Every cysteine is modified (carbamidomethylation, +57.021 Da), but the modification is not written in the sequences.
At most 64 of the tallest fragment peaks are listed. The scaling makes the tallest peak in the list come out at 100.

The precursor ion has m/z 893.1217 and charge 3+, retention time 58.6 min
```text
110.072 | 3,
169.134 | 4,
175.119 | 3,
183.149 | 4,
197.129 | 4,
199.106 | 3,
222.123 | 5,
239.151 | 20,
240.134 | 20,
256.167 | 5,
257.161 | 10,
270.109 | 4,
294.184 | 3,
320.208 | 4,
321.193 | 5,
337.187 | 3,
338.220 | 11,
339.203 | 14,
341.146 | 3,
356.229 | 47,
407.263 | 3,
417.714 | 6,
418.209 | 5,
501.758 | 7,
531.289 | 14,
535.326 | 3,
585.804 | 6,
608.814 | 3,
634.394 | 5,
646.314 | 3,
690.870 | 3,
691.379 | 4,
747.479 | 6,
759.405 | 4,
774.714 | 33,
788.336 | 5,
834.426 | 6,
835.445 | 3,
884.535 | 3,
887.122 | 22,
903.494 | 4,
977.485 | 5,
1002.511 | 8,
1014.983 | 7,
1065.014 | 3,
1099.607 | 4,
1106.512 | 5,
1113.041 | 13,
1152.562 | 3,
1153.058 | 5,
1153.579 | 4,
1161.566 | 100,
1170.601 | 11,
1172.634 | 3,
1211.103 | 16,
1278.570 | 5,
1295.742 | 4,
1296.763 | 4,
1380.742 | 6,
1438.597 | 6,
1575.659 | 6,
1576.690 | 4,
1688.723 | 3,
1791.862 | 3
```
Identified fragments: 175.119: y1, 418.209: y4, 531.289: y5, 646.314: y6, 759.405: y7, 977.485: y9, 1106.512: y10, 1278.570: y12, 1438.597: y13, 1575.659: y14, 788.336: y14(2+), 1688.723: y15, 1014.983: y18(2+), 1113.041: y20(2+), 1161.566: y21(2+), 774.714: y21(3+), 1211.103: y22(2+), 257.161: b2, 356.229: b3, 1152.562: y21-18(2+), 1153.058: y21-17(2+), 239.151: b2-18, 240.134: b2-17, 338.220: b3-18, 339.203: b3-17, 1065.014: b19-18(2+), 887.122: precursor-18(3+), 169.134: internal-VP-28, 197.129: internal-VP, 294.184: internal-VPP, 407.263: internal-PPVL, 535.326: internal-PPVLQ, 634.394: internal-PPVLQV, 110.072: immonium H
Likeliest peptide: QKVPPVLQVLHCGDESMLDIGGER (confidence 0.99)
Error: +2.6 ppm; Share of listed intensity explained: 75%; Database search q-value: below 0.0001; Species: Homo sapiens; Measured neutral mass: 2676.343 Da; Stretches of unproven order: Q1-K2, P5-V6, L7-V9, G13-D14, S16-M17, G21-E23

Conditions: The sample was obtained from Homo sapiens. The sample: material: cell lysate affinity pull-down. Enzymatic digestion was performed using trypsin. The spectra come from Q Exactive Plus, and fragmentation was by HCD.